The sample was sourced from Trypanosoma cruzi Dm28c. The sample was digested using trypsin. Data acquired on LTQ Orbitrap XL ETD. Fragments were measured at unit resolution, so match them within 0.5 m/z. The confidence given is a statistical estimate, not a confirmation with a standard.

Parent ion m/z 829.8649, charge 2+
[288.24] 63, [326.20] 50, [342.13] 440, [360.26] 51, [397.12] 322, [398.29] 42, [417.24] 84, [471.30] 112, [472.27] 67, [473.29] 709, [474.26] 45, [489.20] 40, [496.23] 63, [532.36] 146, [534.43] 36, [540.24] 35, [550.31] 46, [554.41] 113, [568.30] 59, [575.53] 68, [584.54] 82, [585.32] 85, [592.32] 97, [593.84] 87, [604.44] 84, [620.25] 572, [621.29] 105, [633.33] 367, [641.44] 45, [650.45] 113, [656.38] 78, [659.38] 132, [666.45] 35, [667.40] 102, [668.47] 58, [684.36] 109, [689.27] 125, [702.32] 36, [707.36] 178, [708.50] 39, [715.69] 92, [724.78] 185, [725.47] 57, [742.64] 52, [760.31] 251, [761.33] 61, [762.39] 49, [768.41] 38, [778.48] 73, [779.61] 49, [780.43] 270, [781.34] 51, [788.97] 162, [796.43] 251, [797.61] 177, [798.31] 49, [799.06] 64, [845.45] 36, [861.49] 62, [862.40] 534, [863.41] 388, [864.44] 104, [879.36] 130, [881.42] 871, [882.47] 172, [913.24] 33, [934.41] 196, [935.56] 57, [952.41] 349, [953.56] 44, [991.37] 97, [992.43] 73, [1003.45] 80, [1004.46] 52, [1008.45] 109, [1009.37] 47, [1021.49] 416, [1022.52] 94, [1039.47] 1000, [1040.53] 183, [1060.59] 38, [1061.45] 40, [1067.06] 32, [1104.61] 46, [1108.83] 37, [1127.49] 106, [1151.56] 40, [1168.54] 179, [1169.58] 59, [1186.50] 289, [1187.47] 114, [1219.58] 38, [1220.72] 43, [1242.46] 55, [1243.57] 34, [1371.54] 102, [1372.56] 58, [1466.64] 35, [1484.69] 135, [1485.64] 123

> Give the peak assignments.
{"288.24": "y2", "417.24": "y3", "532.36": "y4", "633.33": "y5", "780.43": "y6", "881.42": "y7", "952.41": "y8", "1039.47": "y9", "1186.50": "y10", "593.84": "y10^2+", "659.38": "y11^2+", "724.78": "y12^2+", "342.13": "b3", "473.29": "b4", "620.25": "b5", "707.36": "b6", "778.48": "b7", "879.36": "b8", "1127.49": "b10", "1242.46": "b11", "1371.54": "b12", "1484.69": "b13", "934.41": "y8-H2O", "1168.54": "y10-H2O", "650.45": "y11-H2O^2+", "689.27": "b6-H2O", "760.31": "b7-H2O", "861.49": "b8-H2O", "862.40": "b8-NH3", "1008.45": "b9-H2O", "1466.64": "b13-H2O", "592.32": "a5", "474.26": "b4 iso1", "621.29": "b5 iso1", "708.50": "b6 iso1", "781.34": "y6 iso1", "882.47": "y7 iso1", "935.56": "y8-H2O iso1", "953.56": "y8 iso1", "1040.53": "y9 iso1", "1187.47": "y10 iso1", "1243.57": "b11 iso1", "1372.56": "b12 iso1", "1485.64": "b13 iso1"}

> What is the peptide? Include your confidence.
[Gln->pyro-Glu]-QVMMFSATM[Oxidation]TDELR
Probability: 0.99

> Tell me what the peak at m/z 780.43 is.
Ion y6 is the peak at m/z 780.43: the last 6 residues (MTDELR), charge 1+.

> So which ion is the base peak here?
The peak at m/z 1039.47 is y9: the last 9 residues (SATMTDELR), charge 1+.

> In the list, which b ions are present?
b3, b4, b5, b6, b7, b8, b10, b11, b12 and b13.